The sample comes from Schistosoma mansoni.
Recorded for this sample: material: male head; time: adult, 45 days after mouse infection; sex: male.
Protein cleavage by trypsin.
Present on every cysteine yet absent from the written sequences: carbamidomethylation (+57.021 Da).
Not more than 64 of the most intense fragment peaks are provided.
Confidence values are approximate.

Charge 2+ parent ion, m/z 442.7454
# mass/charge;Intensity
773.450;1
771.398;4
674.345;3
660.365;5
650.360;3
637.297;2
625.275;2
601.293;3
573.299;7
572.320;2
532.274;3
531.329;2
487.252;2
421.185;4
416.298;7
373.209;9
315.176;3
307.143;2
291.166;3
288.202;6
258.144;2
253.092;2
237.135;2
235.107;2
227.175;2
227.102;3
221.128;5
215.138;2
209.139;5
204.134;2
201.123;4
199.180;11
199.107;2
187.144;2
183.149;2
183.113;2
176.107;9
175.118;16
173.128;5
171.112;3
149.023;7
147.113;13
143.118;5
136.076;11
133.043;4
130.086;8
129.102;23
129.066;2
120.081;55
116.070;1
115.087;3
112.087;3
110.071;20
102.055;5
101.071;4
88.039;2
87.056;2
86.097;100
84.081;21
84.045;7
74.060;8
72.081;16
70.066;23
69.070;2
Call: LGINNPEK
Estimated probability: 99%
Alternative assignments: -
Modifications: none
Chemical formula: C38H65N11O13
Theoretical neutral mass: 883.4763 Da
Mass error: -0.1 ppm
Source protein: Polysacc_synt_4 domain-containing protein (A0A5K4FE28)
Protein positions: 133-140
Taxon: Schistosoma mansoni
Order not fixed by the main ion series: P6-E7
Ions assigned: immonium P = 70.066; immonium E-H2O = 84.045; immonium K-NH3 = 84.081; immonium L/I = 86.097; immonium N = 87.056; immonium E = 102.055; y1-H2O = 129.102; y1-NH3 = 130.086; a2 = 143.118; y1 = 147.113; b2 = 171.112; y2-H2O = 258.144; y3 = 373.209; y4 = 487.252; y5 = 601.293; y7 = 771.398